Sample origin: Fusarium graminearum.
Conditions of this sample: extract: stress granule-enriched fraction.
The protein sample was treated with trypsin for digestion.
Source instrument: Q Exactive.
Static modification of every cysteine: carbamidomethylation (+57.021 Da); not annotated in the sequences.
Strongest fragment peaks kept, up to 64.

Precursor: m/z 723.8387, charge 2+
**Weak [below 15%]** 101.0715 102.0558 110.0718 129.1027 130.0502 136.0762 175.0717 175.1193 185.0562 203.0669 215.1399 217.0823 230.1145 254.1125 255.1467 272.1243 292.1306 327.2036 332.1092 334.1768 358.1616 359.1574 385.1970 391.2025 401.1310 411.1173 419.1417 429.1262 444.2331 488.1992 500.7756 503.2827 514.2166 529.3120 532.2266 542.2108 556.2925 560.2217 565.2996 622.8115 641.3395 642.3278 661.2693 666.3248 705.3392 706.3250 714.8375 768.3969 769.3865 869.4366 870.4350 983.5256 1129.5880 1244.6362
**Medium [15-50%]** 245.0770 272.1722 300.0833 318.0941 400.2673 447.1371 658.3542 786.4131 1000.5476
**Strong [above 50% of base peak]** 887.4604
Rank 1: DSDEITQEEKPR (high)
Modifications: none | Formula: C58H95N17O26 | Error: -0.4 ppm | Explained intensity: 85% | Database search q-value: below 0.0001 | Order not fixed by the main ion series: none
Assignments: Q immonium at 101.0715; E immonium at 102.0558; a2 at 175.0717; y1 at 175.1193; b2-H2O at 185.0562; b2 at 203.0669; int IT at 215.1399; int DE-CO at 217.0823; int TQ at 230.1145; int DE at 245.0770; y2-NH3 at 255.1467; y2 at 272.1722; b3-H2O at 300.0833; b3 at 318.0941; int SDE at 332.1092; int DEI at 358.1616; int TQE at 359.1574; y6-NH3²⁺ at 385.1970; y3 at 400.2673; a4 at 419.1417; b4-H2O at 429.1262; y7²⁺ at 444.2331; b4 at 447.1371; int TQEE at 488.1992; y8²⁺ at 500.7756; y4 at 529.3120; a5 at 532.2266; b5-H2O at 542.2108; y9-H2O²⁺ at 556.2925; b5 at 560.2217; y9²⁺ at 565.2996; y10²⁺ at 622.8115; y5 at 658.3542; b6 at 661.2693; y11²⁺ at 666.3248; precursor-H2O²⁺ at 714.8375; y6-H2O at 768.3969; y6-NH3 at 769.3865; y6 at 786.4131; y7-NH3 at 870.4350; y7 at 887.4604; y8-NH3 at 983.5256; y8 at 1000.5476; y9 at 1129.5880